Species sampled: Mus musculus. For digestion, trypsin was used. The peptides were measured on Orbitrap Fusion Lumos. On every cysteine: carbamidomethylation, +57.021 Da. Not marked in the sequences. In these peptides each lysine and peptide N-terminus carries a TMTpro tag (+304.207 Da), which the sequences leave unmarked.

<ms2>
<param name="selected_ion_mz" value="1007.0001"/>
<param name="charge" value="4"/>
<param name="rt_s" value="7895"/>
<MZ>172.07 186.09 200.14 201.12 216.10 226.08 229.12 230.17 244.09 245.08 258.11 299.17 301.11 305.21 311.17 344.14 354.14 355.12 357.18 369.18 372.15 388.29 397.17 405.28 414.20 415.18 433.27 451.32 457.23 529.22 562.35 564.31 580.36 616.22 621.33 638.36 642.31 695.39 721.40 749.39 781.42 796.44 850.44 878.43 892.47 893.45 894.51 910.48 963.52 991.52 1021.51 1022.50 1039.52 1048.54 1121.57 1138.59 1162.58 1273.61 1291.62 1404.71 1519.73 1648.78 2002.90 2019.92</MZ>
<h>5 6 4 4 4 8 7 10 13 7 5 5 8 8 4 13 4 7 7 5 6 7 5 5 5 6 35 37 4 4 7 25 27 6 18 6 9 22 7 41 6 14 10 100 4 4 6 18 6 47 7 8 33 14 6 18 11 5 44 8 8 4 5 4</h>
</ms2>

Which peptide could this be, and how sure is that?
QMGQEIGNELDEQNEIIDDLANLVENTDEK
How sure: 99%

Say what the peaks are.
y1 451.32; y2 580.36; y3 695.39; y4 796.44; y5 910.48; y6 1039.52; y7 1138.59; b1 433.27; b2 564.31; b3 621.33; b4 749.39; b5 878.43; b6 991.52; b7 1048.54; b8 1162.58; b9 1291.62; b10 1404.71; b11 1519.73; b12 1648.78; b15 2019.92; y2-H2O 562.35; y5-H2O 892.47; y5-NH3 893.45; y6-H2O 1021.51; y6-NH3 1022.50; y7-NH3 1121.57; b9-H2O 1273.61; b15-NH3 2002.90; a1 405.28; a4 721.40; a5 850.44; a6 963.52; internal-GN 172.07; internal-GQ 186.09; internal-LD-CO 201.12; internal-NT 216.10; internal-NE-H2O 226.08; internal-LD 229.12; internal-NE 244.09; internal-DE 245.08; internal-QE 258.11; internal-LAN 299.17; internal-GNE 301.11; internal-IDD 344.14; internal-EQN-H2O 354.14; internal-NEL 357.18; internal-EQN 372.15; internal-EIGN 414.20; internal-DDLA 415.18; internal-IIDD 457.23; intact tag 305.21

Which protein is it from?
Syntaxin-8 (Stx8, O88983), residues 167 to 196.

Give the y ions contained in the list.
y1, y2, y3, y4, y5, y6 and y7.

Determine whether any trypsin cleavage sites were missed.
None.

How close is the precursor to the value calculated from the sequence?
With a calculated m/z of 1007.0002, the error comes to -0.1 ppm.